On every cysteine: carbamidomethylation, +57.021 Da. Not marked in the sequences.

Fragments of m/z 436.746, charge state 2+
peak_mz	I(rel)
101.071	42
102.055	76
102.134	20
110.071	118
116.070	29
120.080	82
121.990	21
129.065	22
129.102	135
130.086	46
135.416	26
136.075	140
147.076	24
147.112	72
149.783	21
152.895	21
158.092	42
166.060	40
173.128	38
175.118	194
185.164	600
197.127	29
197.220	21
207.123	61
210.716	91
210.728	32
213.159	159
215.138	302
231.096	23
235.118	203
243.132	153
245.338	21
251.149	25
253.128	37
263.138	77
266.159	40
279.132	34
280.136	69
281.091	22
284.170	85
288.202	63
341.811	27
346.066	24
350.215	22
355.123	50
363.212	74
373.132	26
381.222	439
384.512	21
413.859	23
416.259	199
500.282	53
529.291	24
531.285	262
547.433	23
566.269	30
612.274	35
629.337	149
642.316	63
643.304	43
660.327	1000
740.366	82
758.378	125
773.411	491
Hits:
#1 VLEDQLR (confidence 0.99)
Modifications: none
Formula: C37H65N11O13
Monoisotopic mass: 871.4763 Da
Matched intensity: 57%
Backbone bonds with an ion: 6 of 6
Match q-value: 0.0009
Neutral mass: 871.477 Da
Peak annotations: 175.118 y1, 288.202 y2, 416.259 y3, 531.285 y4, 660.327 y5, 773.411 y6, 213.159 b2, 158.092 y1-NH3, 642.316 y5-H2O, 643.304 y5-NH3, 185.164 a2, 215.138 internal LE-CO, 243.132 internal LE, 355.123 internal EDQ-H2O, 373.132 internal EDQ, 101.071 Imm-Q, 102.055 Imm-E

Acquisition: The sample is from Actinia fragacea. Conditions of this sample: extract: SDT buffer protein extract, trypsin digest. Peptides were generated by digestion with trypsin. Instrument = Q Exactive HF.